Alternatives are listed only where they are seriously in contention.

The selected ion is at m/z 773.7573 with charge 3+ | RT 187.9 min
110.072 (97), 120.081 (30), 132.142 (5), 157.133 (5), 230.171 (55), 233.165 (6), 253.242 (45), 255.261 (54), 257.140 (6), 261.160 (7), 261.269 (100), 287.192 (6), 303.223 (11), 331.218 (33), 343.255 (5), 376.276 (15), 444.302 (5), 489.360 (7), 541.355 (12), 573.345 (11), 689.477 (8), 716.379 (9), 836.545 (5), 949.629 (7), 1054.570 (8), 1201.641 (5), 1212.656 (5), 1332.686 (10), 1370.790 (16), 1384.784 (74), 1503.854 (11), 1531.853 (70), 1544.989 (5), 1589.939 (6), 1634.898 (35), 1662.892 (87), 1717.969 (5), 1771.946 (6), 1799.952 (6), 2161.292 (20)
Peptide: [TMT6plex]-TPLQNK[TMT6plex]EDFMHFLAIG [0.90]
Mods: a TMT 6/10/11-plex tag on the N-terminus and a TMT 6/10/11-plex tag on K6; Elemental formula: C101[13C]8H169N23[15N]2O28S; Cleavages seen: 6 of 15; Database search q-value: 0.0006; Observed mass: 2318.250 Da; Residues the ladder does not order: P2-L3, Q4-D8, F12-G16
Peak assignments: {"331.218": "b1", "541.355": "b3", "1384.784": "b8", "1531.853": "b9", "1662.892": "b10", "1799.952": "b11", "303.223": "a1", "1503.854": "a9", "1634.898": "a10", "1771.946": "a11", "233.165": "internal FL-CO", "261.160": "internal FL", "716.379": "internal NK[TMT6plex]ED", "110.072": "imm H", "120.081": "imm F", "230.171": "intact tag"}

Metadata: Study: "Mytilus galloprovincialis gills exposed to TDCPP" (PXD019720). The analysed material came from Mytilus galloprovincialis. Experimental condition: run type: fraction series; material: gills; mixed conditions: control, solvent control (acetone) and TDCPP 10 µg/L at 7 and 28 days; extract: high pH reversed-phase peptide fraction; fraction: fraction 7. Protease for the digest: trypsin. MS used: LTQ Orbitrap Elite.